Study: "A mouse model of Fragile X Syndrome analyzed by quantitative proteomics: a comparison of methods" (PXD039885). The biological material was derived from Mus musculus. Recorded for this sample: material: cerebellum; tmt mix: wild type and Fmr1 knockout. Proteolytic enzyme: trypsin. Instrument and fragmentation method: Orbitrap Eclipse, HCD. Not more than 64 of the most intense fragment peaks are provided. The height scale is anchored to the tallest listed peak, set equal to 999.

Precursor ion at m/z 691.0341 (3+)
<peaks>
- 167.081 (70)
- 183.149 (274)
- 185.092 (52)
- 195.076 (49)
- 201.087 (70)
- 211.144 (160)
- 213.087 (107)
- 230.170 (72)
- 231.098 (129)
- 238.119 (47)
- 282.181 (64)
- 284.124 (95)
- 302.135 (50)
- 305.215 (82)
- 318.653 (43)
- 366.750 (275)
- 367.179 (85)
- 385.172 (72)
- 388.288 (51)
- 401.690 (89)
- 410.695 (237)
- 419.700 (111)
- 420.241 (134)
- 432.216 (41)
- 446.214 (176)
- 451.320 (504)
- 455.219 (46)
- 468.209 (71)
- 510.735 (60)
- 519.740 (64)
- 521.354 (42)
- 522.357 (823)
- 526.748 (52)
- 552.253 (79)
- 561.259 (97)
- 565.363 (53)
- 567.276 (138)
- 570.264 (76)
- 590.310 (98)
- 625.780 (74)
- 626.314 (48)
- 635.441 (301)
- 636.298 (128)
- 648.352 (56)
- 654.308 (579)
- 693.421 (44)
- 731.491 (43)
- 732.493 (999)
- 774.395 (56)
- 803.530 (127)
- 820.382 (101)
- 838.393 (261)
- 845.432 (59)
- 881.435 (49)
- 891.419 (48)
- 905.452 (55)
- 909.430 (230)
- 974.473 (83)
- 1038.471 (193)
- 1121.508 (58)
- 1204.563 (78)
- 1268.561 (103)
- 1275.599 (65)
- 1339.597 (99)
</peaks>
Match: (tmtpro)-DM(ox)SPSAETEAPLAK(tmtpro)
Assignment confidence: 99%
Error: +0.2 ppm; Intensity explained: 78%; Cleavages seen: 11 of 13; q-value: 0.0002; Species: Mus musculus; Order not fixed by the main ion series: P4-S5, T8-E9
Peak annotations:
167.081  int(SP-H2O)
183.149  int(PL-CO)
185.092  int(SP)
201.087  int(AE)
211.144  int(PL)
213.087  int(ET-H2O)
231.098  int(ET)
282.181  int(APL)
284.124  int(AET-H2O)
302.135  int(AET)
305.215  whole tag
366.750  y(4)++
385.172  int(PSAE)
420.241  b(1)
451.320  y(1)
522.357  y(2)
567.276  b(2)
590.310  b(3)-CH4SO
626.314  a(3)
635.441  y(3)
636.298  b(3)-H2O
654.308  b(3)
732.493  y(4)
774.395  b(5)-CH4SO
803.530  y(5)
820.382  b(5)-H2O
838.393  b(5)
845.432  b(6)-CH4SO
881.435  a(6)
891.419  b(6)-H2O
909.430  b(6)
974.473  b(7)-CH4SO
1038.471  b(7)
1121.508  b(8)-H2O
1204.563  b(9)-CH4SO
1268.561  b(9)
1275.599  b(10)-CH4SO
1339.597  b(10)